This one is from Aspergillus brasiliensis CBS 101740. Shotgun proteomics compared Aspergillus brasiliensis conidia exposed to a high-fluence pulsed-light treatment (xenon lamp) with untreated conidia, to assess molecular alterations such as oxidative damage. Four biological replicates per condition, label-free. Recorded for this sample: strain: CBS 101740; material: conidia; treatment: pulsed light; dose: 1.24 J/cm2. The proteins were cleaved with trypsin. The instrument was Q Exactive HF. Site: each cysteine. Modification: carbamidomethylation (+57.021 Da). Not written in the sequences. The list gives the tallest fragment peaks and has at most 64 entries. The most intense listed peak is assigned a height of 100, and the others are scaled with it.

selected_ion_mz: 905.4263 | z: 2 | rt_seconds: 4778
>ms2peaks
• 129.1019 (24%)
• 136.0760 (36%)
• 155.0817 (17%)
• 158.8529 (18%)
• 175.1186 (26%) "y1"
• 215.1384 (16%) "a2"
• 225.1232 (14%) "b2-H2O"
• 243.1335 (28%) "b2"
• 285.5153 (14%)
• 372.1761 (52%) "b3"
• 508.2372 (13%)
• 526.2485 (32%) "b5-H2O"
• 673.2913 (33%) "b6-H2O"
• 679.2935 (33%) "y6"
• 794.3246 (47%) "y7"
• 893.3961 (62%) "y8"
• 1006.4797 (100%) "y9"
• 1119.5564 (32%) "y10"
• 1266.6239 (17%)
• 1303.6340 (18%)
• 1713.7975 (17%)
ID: (ac)-SLEATM(ox)IIVDNSESSR
Certainty: confident, 99%
PTMs: acetylation on the N-terminus and oxidation on M6 | Formula: C73H124N20O31S | Calculated mass: 1808.8462 Da | Mass error: -4.5 ppm | Bonds covered: 8 of 15 | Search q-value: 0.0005 | Taxon: Aspergillus brasiliensis | Observed mass: 1808.838 Da